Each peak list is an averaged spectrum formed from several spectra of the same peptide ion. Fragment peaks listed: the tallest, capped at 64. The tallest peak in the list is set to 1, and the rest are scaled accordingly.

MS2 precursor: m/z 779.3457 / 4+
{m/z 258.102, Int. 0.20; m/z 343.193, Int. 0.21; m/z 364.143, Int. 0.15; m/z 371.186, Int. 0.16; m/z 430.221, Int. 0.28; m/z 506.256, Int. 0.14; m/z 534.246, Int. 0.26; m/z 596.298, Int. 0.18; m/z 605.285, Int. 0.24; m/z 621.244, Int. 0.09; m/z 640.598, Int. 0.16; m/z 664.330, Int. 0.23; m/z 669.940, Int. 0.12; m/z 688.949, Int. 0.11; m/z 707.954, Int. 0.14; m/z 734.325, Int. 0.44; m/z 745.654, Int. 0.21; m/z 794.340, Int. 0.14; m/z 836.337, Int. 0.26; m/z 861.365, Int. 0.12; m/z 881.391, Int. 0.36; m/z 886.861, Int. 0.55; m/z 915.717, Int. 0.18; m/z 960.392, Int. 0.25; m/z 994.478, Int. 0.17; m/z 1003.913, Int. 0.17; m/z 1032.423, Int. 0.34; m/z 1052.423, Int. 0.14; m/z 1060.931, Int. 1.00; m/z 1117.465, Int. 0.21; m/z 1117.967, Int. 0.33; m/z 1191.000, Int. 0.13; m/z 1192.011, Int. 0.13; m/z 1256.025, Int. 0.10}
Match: GAEIYAEFLGGSFTC[+57.0215]DAYHMTEPHPEGK
Chance of being right: 0.99
Modifications: carbamidomethylation on C15; Molecular formula: C138H196N34O45S2; Theoretical neutral mass: 3113.3535 Da; Share of listed intensity explained: 82%; Residues the ladder does not order: G1-E3, C15-E22, P23-H24, P25-K28
Fragment matches:
ion	m/z
b3	258.102
a4	343.193
int. YAE	364.143
b4	371.186
y4	430.221
a5	506.256
b5	534.246
b6	605.285
y16(3+)	640.598
y6	664.330
b7	734.325
y21(3+)	794.340
y14(2+)	836.337
b8	881.391
y15(2+)	886.861
y16(2+)	960.392
b9	994.478
y17(2+)	1003.913
y18(2+)	1032.423
y19-17(2+)	1052.423
y19(2+)	1060.931
y20(2+)	1117.465
y20(2+)+i	1117.967
y21(2+)	1191.000

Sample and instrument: Biological source: Zea mays. The data were collected using CID fragmentation.